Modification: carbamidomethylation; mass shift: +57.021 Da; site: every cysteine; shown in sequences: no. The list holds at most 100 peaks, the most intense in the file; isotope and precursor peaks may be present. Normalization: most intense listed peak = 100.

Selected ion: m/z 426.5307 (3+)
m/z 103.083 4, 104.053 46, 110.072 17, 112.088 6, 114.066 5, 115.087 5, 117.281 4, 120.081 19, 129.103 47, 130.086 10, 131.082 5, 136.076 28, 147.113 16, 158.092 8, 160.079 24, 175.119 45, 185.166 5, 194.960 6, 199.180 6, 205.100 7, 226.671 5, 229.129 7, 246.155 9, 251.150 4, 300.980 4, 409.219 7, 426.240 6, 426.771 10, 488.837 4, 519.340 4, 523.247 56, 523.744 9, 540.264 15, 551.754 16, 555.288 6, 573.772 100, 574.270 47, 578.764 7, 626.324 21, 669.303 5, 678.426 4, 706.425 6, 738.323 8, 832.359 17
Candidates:
1. MTGRYEMYAR (prob. 0.99)
Matched intensity: 61%
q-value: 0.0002
Protein match: Beta-ureidopropionase (UPB1, Q9UBR1)
Residues the ladder does not order: G3-R4
Fragment assignments: y1 (175.119); y2 (246.155); y3 (409.219); y4 (540.264); y5 (669.303); y6 (832.359); y8^2 (523.247); y9^2 (573.772); b6 (738.323); y1-NH3 (158.092); y2-NH3 (229.129); a2 (205.100); imm M (104.053); imm R-NH3 (112.088); imm Y (136.076); y8^2+i (523.744); y9^2+i (574.270)

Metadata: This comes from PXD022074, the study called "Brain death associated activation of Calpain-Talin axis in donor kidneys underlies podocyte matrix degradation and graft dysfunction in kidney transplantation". The sample under study is from Homo sapiens. Experimental condition: run type: fraction series; material: kidney cortex biopsy, pooled; fraction: gel slice 15. Enzyme used for proteolysis: trypsin. Recorded on Q Exactive HF.